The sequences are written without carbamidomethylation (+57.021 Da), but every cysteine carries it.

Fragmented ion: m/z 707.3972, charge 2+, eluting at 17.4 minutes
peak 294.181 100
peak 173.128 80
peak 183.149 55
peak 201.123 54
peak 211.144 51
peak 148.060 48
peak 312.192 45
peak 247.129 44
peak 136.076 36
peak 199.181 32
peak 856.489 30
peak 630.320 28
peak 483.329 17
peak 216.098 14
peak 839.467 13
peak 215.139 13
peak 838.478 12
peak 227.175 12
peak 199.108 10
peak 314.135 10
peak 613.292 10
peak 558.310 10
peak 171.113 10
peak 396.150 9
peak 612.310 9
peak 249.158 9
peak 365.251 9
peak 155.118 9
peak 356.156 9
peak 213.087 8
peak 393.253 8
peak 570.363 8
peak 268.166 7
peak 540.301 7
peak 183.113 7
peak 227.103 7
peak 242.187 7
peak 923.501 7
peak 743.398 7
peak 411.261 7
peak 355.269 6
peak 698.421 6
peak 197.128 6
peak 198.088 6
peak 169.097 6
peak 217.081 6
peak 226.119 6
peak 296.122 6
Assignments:
| m/z | ion |
|---|---|
| 148.060 | y1 |
| 199.181 | a2 |
| 227.175 | b2 |
| 247.129 | y2 |
| 294.181 | internal PLT-H2O |
| 312.192 | internal PLT |
| 355.269 | b3 |
| 411.261 | internal PLTV |
| 483.329 | b4 |
| 540.301 | y5-H2O |
| 558.310 | y5 |
| 570.363 | b5 |
| 698.421 | b6 |
| 838.478 | b8-H2O |
| 839.467 | b8-NH3 |
| 856.489 | b8 |
Leading candidate: LLKQSQSAPLTVE (secure)
Modifications: none
Elemental formula: C62H108N16O21
Theoretical neutral mass: 1412.7875 Da
Bonds covered: 8 of 12
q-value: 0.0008
Neutral mass: 1412.780 Da

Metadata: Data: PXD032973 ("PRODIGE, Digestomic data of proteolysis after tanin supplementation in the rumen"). The specimen is from Medicago x varia. Peptides from in vitro digestion extracted as in published meat-digestion protocol; identification by high-resolution LC-MS/MS (LTQ Orbitrap Velos, Q Exactive HF), label-free quantitation of peptidomic and proteomic data. Digestion protocol: none (no protease).